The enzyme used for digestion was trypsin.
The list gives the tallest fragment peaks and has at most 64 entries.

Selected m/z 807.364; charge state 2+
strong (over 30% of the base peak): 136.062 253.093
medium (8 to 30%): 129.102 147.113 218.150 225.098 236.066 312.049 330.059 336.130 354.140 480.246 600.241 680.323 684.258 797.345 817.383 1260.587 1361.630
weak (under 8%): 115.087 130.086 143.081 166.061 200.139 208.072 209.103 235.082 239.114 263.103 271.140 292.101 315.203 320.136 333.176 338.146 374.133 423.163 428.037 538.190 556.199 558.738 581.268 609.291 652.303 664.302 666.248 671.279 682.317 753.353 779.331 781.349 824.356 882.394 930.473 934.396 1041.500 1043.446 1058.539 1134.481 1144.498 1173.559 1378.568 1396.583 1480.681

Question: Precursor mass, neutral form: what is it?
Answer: M = (m/z − 1.00728) × 2 = 1612.713 Da.

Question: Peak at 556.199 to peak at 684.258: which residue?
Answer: Delta = 128.059; match: glutamine (Q) (residue mass 128.059).

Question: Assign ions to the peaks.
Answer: [(147.113, "y1 +K"), (218.150, "y2 +A"), (333.176, "y3 +D"), (480.246, "y4 +F"), (609.291, "y5 +E"), (680.323, "y6 +A"), (817.383, "y7 +H"), (930.473, "y8 +L"), (1058.539, "y9 +Q"), (1173.559, "y10 +D"), (1260.587, "y11 +S"), (1361.630, "y12 +T"), (253.093, "b2 +DH"), (354.140, "b3 +T"), (556.199, "b5 +SD"), (684.258, "b6 +Q"), (797.345, "b7 +L"), (934.396, "b8 +H"), (1134.481, "b10 +AE"), (1396.583, "b12 +FD"), (129.102, "y1-H2O"), (130.086, "y1-NH3"), (200.139, "y2-H2O"), (1041.500, "y9-NH3"), (1480.681, "y13-H2O"), (235.082, "b2-H2O"), (336.130, "b3-H2O"), (423.163, "b4-H2O"), (538.190, "b5-H2O"), (666.248, "b6-H2O"), (779.331, "b7-H2O"), (558.738, "b10-H2O 2+"), (1378.568, "b12-H2O"), (225.098, "a2"), (209.103, "int HA"), (239.114, "int HT"), (263.103, "int FD"), (320.136, "int HAE-H2O"), (338.146, "int HAE")]

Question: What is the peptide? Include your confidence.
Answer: DHTSDQLHAEFDAK (0.99)

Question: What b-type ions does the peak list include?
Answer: b2, b3, b5, b6, b7, b8, b10 and b12.

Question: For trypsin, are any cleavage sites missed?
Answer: No, none.

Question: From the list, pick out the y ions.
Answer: y1, y2, y3, y4, y5, y6, y7, y8, y9, y10, y11 and y12.

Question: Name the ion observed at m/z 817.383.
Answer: The peak at m/z 817.383 is the ion y7, which here means the last 7 residues (HAEFDAK), charge 1+.